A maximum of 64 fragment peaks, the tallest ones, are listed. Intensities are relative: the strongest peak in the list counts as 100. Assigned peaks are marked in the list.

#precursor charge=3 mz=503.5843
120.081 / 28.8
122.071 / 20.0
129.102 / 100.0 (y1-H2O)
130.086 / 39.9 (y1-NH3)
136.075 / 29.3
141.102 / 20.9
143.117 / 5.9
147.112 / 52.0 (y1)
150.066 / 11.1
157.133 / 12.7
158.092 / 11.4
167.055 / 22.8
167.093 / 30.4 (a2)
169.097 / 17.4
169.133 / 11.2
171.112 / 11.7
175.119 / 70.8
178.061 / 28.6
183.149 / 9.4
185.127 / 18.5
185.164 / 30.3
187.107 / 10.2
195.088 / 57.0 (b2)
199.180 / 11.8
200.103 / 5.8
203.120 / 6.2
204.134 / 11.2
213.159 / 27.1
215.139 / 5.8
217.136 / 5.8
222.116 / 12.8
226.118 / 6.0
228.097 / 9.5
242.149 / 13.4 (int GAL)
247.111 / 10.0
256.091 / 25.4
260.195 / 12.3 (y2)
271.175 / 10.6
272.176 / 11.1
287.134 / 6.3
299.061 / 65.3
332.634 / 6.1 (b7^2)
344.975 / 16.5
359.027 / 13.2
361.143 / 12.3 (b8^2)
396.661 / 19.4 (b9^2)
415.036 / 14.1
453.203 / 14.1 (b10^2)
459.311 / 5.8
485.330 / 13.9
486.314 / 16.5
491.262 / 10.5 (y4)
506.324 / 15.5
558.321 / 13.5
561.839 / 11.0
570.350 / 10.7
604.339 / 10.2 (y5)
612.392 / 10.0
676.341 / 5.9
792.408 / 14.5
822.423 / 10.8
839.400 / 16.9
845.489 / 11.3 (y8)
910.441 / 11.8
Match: GHSMGGHGALIC(+57.02)ALK
Confidence: very strong, 99%
Modified residues: carbamidomethylation on C12; Chemical formula: C63H105N21O18S2; Mass error: -5.1 ppm; Intensity explained: 33%; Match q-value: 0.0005; Protein's organism: Mus musculus; Precursor neutral mass: 1507.731 Da; Stretches of unproven order: G1-H2, S3-H7, C12-A13

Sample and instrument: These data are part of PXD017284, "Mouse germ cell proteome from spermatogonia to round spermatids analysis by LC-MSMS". The sample was obtained from Mus musculus. Proteomic profiling of mouse male germ cells isolated at nine sub-stages of spermatogenesis, from spermatogonia through meiosis to round spermatids. Each sample's peptides were split into five high-pH fractions and each fraction was analysed three times. Sample details: material: male germ cells; fraction: fraction 5. The protease used was trypsin. Measured on Q Exactive HF (HCD).